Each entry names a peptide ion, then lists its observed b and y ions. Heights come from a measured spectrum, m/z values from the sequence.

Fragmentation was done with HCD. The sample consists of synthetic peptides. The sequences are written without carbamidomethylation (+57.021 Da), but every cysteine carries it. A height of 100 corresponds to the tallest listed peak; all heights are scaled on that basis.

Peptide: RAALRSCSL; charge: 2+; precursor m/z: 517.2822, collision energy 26
{877.456, 100} [y8]
{451.735, 69} [b8^2]
{219.134, 41} [y2]
{806.419, 39} [y7]
{284.688, 38} [b5^2]
{328.204, 35} [b6^2]
{408.219, 28} [b7^2]
{412.267, 21} [b4]
{132.102, 17} [y1]

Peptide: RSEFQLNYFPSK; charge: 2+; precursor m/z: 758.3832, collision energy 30
{331.198, 100} [y3]
{1185.569, 62} [b9]
{1038.500, 28} [b8]
{875.437, 25} [b7]
{478.266, 15} [y4]
{519.754, 13} [b8^2]
{234.145, 12} [y2]
{147.113, 11} [y1]
{520.251, 9} [b4]
{761.394, 9} [b6]
{648.310, 8} [b5]
{438.222, 4} [b7^2]
{641.329, 3} [y5]
{373.183, 3} [b3]
{755.372, 3} [y6]
{381.201, 2} [b6^2]
{1369.654, 2} [b11]
{868.456, 1} [y7]
{593.288, 1} [b9^2]
{1143.583, 1} [y9]

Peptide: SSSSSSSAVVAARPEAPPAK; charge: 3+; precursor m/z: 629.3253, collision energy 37
{412.255, 100} [y4]
{147.113, 48} [y1]
{1106.632, 41} [y11]
{936.526, 40} [y9]
{175.071, 38} [b2]
{1007.563, 36} [y10]
{865.489, 26} [y8]
{315.203, 25} [y3]
{769.420, 23} [y16^2]
{553.819, 23} [y11^2]
{725.904, 21} [y15^2]
{1205.700, 21} [y12]
{603.354, 20} [y12^2]
{682.388, 17} [y14^2]
{638.872, 16} [y13^2]
{483.293, 14} [y5]
{242.150, 11} [y5^2]
{856.452, 11} [y18^2]
{468.767, 10} [y9^2]

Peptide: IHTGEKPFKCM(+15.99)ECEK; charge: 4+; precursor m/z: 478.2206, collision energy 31
{622.759, 100} [y9^2]
{251.150, 53} [b2]
{553.911, 44} [y13^3]
{415.508, 34} [y9^3]
{599.597, 33} [y14^3]
{574.233, 30} [y8^2]
{147.113, 29} [y1]
{500.698, 13} [y7^2]
{538.262, 13} [b5]
{872.295, 11} [y6]
{779.839, 10} [y12^2]
{1000.390, 9} [y7]
{436.186, 9} [y3]
{565.229, 8} [y4]
{458.207, 7} [y10^3]
{352.198, 6} [b3]
{830.362, 4} [y13^2]
{751.328, 4} [y11^2]
{588.590, 3} [b14^3]
{599.805, 3} [b10^2]

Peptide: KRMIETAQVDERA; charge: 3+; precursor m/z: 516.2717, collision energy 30
{589.294, 100} [y5]
{490.226, 89} [y4]
{717.353, 71} [y6]
{375.199, 66} [y3]
{479.761, 47} [b8^2]
{415.731, 40} [b7^2]
{830.455, 29} [b7]
{658.370, 25} [b5]
{380.213, 18} [b6^2]
{788.390, 16} [y7]
{759.418, 14} [b6]
{586.808, 13} [b10^2]
{958.514, 12} [b8]
{359.180, 12} [y6^2]
{529.295, 11} [b9^2]
{329.689, 10} [b5^2]
{246.156, 8} [y2]
{295.151, 8} [y5^2]
{889.437, 6} [y8]
{394.698, 4} [y7^2]
{445.222, 2} [y8^2]
{265.168, 2} [b4^2]
{709.856, 2} [y12^2]
{285.203, 2} [b2]